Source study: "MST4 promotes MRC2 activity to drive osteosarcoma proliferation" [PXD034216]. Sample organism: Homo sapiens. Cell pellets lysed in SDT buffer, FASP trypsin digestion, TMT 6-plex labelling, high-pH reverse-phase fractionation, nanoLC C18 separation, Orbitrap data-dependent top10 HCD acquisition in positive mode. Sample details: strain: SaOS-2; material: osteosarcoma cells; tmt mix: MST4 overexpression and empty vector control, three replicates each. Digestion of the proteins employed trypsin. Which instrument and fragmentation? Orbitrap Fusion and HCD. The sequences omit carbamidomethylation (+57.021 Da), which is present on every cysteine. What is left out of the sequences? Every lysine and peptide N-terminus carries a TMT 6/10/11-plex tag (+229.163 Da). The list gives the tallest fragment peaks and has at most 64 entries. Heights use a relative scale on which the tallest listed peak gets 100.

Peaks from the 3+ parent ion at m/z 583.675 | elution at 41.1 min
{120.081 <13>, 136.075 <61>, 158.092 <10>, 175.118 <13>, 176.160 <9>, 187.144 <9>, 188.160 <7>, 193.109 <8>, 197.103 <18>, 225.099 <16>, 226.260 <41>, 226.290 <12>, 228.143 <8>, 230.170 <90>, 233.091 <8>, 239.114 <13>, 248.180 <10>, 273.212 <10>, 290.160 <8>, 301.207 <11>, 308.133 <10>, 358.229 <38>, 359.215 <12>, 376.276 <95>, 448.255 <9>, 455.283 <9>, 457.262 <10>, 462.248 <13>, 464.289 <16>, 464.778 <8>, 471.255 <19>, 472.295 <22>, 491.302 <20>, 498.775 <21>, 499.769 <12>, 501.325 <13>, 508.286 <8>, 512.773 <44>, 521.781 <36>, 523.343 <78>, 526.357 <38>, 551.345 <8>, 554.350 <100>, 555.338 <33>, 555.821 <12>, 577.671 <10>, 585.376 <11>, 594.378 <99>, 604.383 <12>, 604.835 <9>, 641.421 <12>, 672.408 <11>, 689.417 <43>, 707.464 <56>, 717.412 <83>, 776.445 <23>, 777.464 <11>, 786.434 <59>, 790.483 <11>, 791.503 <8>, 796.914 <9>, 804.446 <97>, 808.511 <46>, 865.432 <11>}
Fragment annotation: 376.276 [y1 +K], 523.343 [y2 +F], 594.378 [y3 +A], 707.464 [y4 +L], 808.511 [y5 +T], 301.207 [b1 +A], 358.229 [b2 +G], 455.283 [b3 +P], 554.350 [b4 +V], 717.412 [b5 +Y], 804.446 [b6 +S], 471.255 [b7 2+ +H], 521.781 [b8 2+ +T], 464.289 [y6-H2O 2+], 464.778 [y6-NH3 2+], 508.286 [y7-NH3 2+], 786.434 [b6-H2O], 462.248 [b7-H2O 2+], 512.773 [b8-H2O 2+], 604.835 [b10-H2O 2+], 273.212 [a1], 526.357 [a4], 689.417 [a5], 776.445 [a6], 577.671 [parent-H2O 3+], 197.103 [internal-SH-CO], 225.099 [internal-SH], 239.114 [internal-HT], 120.081 [imm. F], 136.075 [imm. Y], 230.170 [whole tag]
Proposed peptide: AGPVYSHTLAFK
P(correct): 99%
Other possibilities: none
Modifications: only the fixed ones
Theoretical neutral mass: 1748.0027 Da
Explained intensity: 75%
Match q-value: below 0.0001
Protein match: TELO2-interacting protein 1 homolog (TTI1, O43156)
Location: 970-981
Species: Homo sapiens